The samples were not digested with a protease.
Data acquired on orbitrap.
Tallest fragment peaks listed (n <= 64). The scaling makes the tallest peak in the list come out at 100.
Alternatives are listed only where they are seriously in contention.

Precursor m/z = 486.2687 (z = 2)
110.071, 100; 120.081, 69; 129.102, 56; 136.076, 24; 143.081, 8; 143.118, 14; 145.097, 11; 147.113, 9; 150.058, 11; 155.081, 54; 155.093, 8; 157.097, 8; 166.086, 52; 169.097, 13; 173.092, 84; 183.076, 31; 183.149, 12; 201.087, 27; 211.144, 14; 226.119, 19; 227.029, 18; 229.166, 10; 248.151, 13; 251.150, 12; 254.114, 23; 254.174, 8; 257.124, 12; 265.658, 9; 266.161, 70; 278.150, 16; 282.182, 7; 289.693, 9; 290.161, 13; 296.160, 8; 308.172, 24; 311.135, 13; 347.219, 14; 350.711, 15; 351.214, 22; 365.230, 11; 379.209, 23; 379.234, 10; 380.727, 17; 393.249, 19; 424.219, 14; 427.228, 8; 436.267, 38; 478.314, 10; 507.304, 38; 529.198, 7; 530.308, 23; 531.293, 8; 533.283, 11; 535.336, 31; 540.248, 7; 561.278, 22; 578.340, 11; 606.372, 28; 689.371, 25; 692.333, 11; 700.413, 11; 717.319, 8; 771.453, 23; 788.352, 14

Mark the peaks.
y1 +F 166.086, y3 +KV 393.249, y4 +H 530.308, y4++ 265.658, y6 +GL 700.413, y6++ 350.711, y7 +A 771.453, b2 +EA 201.087, b2-H2O 183.076, b3-H2O 254.114, b4-H2O 311.135, b5-H2O 424.219, b6-H2O 561.278, b7-H2O 689.371, a2 173.092, AA internal 143.081, LH internal 251.150, HK internal 266.161, GLH internal 308.172, HKV internal 365.230, AGLH internal 379.209, GLHK internal 436.267, LHKV internal 478.314, H immonium 110.071, F immonium 120.081

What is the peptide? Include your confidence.
EAAGLHKVF, probability 99%